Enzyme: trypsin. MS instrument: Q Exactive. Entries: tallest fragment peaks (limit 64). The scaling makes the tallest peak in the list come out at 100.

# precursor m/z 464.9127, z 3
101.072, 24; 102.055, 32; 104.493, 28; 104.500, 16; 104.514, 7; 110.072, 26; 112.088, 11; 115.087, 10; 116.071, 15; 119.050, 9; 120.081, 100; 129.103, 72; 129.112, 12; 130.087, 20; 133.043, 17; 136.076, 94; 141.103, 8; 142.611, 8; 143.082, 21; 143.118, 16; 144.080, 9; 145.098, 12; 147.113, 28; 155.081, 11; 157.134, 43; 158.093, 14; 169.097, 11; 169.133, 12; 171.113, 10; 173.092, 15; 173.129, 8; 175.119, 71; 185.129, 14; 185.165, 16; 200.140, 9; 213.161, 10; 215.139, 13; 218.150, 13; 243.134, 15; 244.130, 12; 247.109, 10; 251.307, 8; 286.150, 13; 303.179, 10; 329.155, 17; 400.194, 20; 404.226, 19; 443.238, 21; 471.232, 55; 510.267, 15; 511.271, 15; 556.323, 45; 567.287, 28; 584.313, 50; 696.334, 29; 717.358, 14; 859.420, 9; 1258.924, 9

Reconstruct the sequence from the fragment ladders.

The precursor, m/z 464.9127 with charge state 3+, has neutral mass 1391.716 Da.

y-ion series, C-terminus onward, starting at 19.018 (water plus a proton):
y1 175.119: +156.101 = R
y2 303.179: +128.060 = Q
y3 404.226: +101.047 = T
y4 567.287: +163.061 = Y
y5 696.334: +129.047 = E
The gap from the last y ion to the whole peptide (MH+) is 696.39, which corresponds to an open gap

Reading the b ions from the N-terminus, with a proton (1.007) as the start:
b? 329.155: +328.148 = an open gap
b? 400.194: +71.039 = A
b? 471.232: +71.038 = A
b? 584.313: +113.081 = L/I

b 584.313 plus y 696.334 differs from the neutral mass plus two protons by 113.08 = L/I

Reading, N- to C-terminus: <gap 328.148>AALLEYTQR (unresolved stretches are given as masses). Read L as L or I.

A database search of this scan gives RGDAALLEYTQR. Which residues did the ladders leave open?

328.148 = RGD (calculated 328.150)
Peptide mass: 1391.716 Da (calculated).

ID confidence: 99%
Interpreted peaks: 101.072 immonium Q, 102.055 immonium E, 112.088 immonium R-NH3, 129.112 a1, 136.076 immonium Y, 158.093 y1-NH3, 175.119 y1, 286.150 y2-NH3, 303.179 y2, 329.155 b3, 400.194 b4, 404.226 y3, 443.238 a5, 471.232 b5, 556.323 a6, 567.287 y4, 584.313 b6, 696.334 y5